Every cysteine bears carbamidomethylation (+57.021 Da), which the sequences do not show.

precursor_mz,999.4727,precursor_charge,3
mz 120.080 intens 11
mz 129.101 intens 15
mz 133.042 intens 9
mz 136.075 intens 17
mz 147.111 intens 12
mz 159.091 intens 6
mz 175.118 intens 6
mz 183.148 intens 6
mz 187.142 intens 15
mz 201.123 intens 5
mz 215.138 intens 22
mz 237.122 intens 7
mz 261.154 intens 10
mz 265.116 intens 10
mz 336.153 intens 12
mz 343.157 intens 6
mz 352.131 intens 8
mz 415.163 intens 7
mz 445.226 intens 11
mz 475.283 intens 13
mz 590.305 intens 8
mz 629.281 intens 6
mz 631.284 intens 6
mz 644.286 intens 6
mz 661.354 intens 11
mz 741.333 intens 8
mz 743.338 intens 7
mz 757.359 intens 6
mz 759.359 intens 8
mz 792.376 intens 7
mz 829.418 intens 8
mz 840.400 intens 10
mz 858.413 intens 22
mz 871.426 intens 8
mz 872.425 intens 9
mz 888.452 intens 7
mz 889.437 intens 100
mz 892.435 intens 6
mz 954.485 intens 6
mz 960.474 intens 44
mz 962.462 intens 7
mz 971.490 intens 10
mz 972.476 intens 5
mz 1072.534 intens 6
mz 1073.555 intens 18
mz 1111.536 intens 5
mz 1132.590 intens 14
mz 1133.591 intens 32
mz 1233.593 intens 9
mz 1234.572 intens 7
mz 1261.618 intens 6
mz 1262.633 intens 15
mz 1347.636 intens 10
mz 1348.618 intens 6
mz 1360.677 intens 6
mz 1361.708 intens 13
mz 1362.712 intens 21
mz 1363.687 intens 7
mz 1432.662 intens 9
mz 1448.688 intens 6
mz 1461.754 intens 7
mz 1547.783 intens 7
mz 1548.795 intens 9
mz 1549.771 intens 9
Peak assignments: [(129.10, "y1-H2O"), (133.04, "imm(C(cam))"), (147.11, "y1"), (187.14, "a2"), (201.12, "int IS"), (215.14, "b2"), (261.15, "y2"), (343.16, "int DQV"), (415.16, "int PMAD"), (445.23, "y8(2+)"), (475.28, "y4"), (590.31, "y5"), (631.28, "b6"), (661.35, "y6"), (741.33, "b7-H2O"), (759.36, "b7"), (792.38, "y7"), (840.40, "b8-H2O"), (858.41, "b8"), (871.43, "y8-H2O"), (872.43, "y8-NH3"), (889.44, "y8"), (954.49, "b9-NH3"), (960.47, "y9"), (971.49, "b9"), (1073.56, "y10"), (1111.54, "b11-H2O"), (1233.59, "y11"), (1347.64, "y12"), (1448.69, "y13")]
Call: TLTAEDQVISAASCTTNCLAPMADTLNK
Confidence: 0.99
Chemical formula: C122H206N34O47S3
Error: +0.9 ppm
Matched intensity: 58%
Stretches of unproven order: T1-L2, T3-D6, S10-T15, T25-L26

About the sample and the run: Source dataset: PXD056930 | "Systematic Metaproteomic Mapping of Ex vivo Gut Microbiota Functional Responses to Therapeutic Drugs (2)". Experimental condition: organism: human gut metagenome; material: feces (ex vivo cultured gut microbiota). The proteins underwent trypsin digestion. The instrument was Orbitrap Exploris 480, and the fragmentation method was HCD.